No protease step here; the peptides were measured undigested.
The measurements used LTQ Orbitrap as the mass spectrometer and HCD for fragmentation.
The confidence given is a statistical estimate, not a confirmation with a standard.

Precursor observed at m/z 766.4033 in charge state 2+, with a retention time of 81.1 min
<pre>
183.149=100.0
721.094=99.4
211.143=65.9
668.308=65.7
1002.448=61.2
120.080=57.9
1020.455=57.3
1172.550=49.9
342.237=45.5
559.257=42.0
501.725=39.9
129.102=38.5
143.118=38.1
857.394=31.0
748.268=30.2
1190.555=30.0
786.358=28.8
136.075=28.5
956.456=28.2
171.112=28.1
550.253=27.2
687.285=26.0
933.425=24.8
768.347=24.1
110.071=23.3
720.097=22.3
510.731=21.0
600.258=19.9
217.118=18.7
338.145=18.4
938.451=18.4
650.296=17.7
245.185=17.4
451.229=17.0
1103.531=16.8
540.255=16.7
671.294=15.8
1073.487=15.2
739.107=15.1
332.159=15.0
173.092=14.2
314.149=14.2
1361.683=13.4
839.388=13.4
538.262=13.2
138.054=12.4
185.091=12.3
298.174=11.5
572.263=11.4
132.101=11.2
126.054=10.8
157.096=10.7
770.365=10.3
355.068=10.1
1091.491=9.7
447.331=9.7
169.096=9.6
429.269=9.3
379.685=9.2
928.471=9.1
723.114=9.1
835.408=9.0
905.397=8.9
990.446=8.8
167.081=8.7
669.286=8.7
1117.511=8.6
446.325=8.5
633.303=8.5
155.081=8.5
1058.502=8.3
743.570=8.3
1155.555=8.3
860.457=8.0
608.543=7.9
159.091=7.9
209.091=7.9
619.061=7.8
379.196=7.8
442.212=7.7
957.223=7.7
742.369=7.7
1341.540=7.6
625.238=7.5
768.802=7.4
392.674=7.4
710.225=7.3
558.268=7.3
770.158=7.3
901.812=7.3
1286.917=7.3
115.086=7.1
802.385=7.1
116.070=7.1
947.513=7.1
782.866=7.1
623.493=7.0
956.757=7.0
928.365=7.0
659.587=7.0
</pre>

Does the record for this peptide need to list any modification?
No modification to report.

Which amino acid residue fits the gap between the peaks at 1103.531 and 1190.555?
Taking the difference yields 87.024, in agreement with serine (S), residue mass 87.032.

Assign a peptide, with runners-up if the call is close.
VAPSFMHSVFSPIL - very high, 99%

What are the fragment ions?
132.101 y1, 245.185 y2, 342.237 y3, 429.269 y4, 1361.683 y12, 171.112 b2, 633.303 b6, 770.365 b7, 857.394 b8, 956.456 b9, 1103.531 b10, 1190.555 b11, 839.388 b8-H2O, 938.451 b9-H2O, 1172.550 b11-H2O, 143.118 a2, 742.369 a7, 928.471 a9, 298.174 SPI internal, 314.149 PSF-H2O internal, 332.159 PSF internal, 600.258 PSFMH internal, 687.285 PSFMHS internal, 110.071 imm H, 120.080 imm F

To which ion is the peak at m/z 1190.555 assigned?
Peak m/z 1190.555 -> b11: the first 11 residues (VAPSFMHSVFS), charge 1+.

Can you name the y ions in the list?
y1, y2, y3, y4 and y12.

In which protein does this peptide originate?
Large neutral amino acids transporter small subunit 4 (SLC43A2, Q8N370), residues 311 to 324.